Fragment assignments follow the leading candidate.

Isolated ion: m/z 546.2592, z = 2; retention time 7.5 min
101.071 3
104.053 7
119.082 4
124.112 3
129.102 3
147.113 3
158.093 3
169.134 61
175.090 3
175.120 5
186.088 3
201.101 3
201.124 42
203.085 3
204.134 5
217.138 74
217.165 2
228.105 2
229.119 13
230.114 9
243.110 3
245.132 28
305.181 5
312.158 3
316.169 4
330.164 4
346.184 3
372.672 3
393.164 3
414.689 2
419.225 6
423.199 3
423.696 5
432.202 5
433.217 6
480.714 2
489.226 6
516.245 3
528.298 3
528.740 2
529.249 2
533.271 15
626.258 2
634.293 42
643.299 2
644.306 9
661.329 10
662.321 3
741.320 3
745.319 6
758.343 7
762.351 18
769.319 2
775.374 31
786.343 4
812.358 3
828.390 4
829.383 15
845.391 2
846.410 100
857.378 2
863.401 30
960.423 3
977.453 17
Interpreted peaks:
m/z 175.120: y1 +R
m/z 346.184: y3 +GN
m/z 433.217: y4 +S
m/z 634.293: y6 +SN
m/z 762.351: y7 +Q
m/z 863.401: y8 +T
m/z 432.202: y8 2+
m/z 229.119: b2 +DI
m/z 330.164: b3 +T
m/z 158.093: y1-NH3
m/z 529.249: y5-H2O
m/z 745.319: y7-NH3
m/z 372.672: y7-H2O 2+
m/z 845.391: y8-H2O
m/z 423.199: y8-H2O 2+
m/z 312.158: b3-H2O
m/z 201.124: a2
m/z 101.071: Imm-Q
Candidate: DITQSNSGNR 0.99
Mods: none; Elemental formula: C41H70N16O19; Calculated mass: 1090.5003 Da; Intensity explained: 28%; Bond coverage: 6 of 9; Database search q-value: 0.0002; From protein: Pyruvate carboxylase (DVU_1834, Q72B06); Neutral mass: 1090.504 Da; Order not fixed by the main ion series: D1-I2, S5-N6, G8-N9

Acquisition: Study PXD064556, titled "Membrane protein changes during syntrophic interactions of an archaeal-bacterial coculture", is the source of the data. Species in the dataset: Nitratidesulfovibrio vulgaris str. Hildenborough and Methanococcus maripaludis S2. Recorded for this sample: material: whole cells; medium: CCMA medium, anaerobic, 37 °C; time: stationary phase. Enzyme used for proteolysis: trypsin. Spectra were recorded on Orbitrap Exploris 480 using HCD fragmentation.